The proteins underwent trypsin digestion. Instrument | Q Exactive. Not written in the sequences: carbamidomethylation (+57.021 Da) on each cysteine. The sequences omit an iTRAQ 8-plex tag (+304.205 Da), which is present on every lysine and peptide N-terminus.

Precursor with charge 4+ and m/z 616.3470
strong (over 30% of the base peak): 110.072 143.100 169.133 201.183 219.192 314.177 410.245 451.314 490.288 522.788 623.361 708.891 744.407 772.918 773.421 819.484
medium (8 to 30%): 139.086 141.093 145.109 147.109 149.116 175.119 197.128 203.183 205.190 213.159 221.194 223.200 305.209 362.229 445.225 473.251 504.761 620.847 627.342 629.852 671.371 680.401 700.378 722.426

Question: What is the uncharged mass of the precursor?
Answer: 2461.359 Da, which is the difference m/z − 1.00728 multiplied by 4.

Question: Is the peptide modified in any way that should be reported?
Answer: No, none to report.

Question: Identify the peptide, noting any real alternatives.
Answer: GSQRPDVLTTGAGVPVGDK (near certain, 99%)

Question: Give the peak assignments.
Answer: 169.133 -> internal VP-CO; 773.421 -> b13²⁺ isotope; 772.918 -> b13²⁺; 451.314 -> y1; 623.361 -> y3; 708.891 -> b11²⁺; 819.484 -> y5; 410.245 -> y5²⁺; 744.407 -> b12²⁺; 522.788 -> b7²⁺; 473.251 -> b6²⁺; 305.209 -> whole tag; 722.426 -> y4; 197.128 -> internal VP; 362.229 -> b1; 620.847 -> b9-H2O²⁺; 700.378 -> b11-NH3²⁺; 629.852 -> b9²⁺; 213.159 -> internal VL; 671.371 -> b10-H2O²⁺

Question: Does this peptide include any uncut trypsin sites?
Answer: No missed cleavages.

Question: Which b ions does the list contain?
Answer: b1, b6, b7, b9, b11, b12 and b13.